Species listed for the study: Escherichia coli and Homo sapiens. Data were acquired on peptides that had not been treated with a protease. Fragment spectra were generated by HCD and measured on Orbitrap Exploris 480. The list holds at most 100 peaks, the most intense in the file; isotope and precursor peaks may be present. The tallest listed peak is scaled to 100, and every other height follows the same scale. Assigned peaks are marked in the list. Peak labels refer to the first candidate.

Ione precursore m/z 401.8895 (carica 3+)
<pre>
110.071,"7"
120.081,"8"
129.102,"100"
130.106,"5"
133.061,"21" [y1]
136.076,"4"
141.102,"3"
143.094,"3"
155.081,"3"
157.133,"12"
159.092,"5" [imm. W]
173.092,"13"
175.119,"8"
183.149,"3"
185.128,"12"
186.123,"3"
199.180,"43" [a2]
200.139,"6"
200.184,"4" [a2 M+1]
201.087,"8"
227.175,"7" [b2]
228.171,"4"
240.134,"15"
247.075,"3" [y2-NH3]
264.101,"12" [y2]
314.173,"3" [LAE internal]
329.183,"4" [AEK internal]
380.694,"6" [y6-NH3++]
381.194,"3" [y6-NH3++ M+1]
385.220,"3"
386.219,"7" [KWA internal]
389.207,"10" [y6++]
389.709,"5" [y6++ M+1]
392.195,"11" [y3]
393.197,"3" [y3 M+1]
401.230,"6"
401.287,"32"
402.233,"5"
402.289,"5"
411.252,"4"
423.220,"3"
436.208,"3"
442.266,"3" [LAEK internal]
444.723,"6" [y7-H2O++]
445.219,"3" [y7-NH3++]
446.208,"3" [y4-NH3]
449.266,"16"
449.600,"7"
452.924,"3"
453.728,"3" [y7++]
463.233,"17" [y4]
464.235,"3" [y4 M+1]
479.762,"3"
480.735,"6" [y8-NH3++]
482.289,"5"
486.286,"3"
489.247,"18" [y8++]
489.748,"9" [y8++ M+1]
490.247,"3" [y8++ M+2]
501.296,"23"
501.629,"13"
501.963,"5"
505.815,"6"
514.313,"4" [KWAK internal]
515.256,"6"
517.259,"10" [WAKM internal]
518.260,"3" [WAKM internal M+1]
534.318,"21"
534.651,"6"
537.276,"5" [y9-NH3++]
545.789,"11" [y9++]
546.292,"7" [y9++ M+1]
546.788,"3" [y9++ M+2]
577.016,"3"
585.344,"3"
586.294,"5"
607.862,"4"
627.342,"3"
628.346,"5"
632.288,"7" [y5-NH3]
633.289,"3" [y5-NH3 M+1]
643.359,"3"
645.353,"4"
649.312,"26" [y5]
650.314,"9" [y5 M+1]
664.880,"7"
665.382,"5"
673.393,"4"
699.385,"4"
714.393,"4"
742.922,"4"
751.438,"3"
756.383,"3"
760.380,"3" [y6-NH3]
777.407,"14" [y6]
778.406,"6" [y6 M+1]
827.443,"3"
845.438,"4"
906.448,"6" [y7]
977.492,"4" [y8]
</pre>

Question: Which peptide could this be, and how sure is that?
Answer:
- LLAEKWAKMN - 0.99

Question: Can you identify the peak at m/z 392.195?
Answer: m/z 392.195 is y3: the last 3 residues (KMN), charge 1+.

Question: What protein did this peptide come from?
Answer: Cytosolic phospholipase A2 (PLA2G4A, P47712, Homo sapiens), residues 591 to 600.

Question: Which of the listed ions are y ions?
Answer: y1, y2, y3, y4, y5, y6, y7, y8 and y9.

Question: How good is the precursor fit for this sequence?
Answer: theoretical_mz=401.8900; error=-1.2 ppm.